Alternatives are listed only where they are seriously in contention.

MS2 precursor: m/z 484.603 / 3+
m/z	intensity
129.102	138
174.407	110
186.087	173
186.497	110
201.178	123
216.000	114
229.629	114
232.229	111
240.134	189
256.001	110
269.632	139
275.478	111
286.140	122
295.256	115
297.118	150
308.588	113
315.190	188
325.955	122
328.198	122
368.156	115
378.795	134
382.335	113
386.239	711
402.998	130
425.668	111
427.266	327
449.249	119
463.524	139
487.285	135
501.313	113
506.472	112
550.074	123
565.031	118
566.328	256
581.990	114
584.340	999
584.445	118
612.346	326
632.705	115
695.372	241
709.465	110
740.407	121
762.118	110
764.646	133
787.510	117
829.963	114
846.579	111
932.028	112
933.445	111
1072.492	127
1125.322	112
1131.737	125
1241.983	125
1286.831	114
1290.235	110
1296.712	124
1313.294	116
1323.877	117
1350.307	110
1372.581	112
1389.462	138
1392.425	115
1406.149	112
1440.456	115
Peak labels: 129.102 y1-H2O | 240.134 b2-NH3 | 328.198 b3 | 386.239 y4 | 427.266 b4 | 487.285 y5 | 566.328 y6-H2O | 584.340 y6 | 612.346 b6 | 695.372 y7-NH3 | 740.407 b7
Possible sequences:
  KQAVGQQQPTPAAK (confidence 99%)
Chemical formula: C62H106N20O20
Cleavages seen: 7 of 13
Source protein: FK506-binding protein (CHLRE_14g616100v5, A0A2K3CXM5)
Position in protein: 255-268
Taxon: Chlamydomonas reinhardtii
Neutral mass: 1450.787 Da
Residues whose order the peaks leave open: K1-A3, G5-Q6, P11-K14

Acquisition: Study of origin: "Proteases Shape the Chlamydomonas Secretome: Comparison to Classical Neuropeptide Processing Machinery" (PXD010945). Sample organism: Chlamydomonas reinhardtii. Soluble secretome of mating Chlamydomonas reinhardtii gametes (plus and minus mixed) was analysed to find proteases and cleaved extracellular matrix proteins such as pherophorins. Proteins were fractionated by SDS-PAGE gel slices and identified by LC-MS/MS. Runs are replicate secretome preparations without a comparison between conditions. Digested with trypsin. Acquired on Orbitrap Fusion.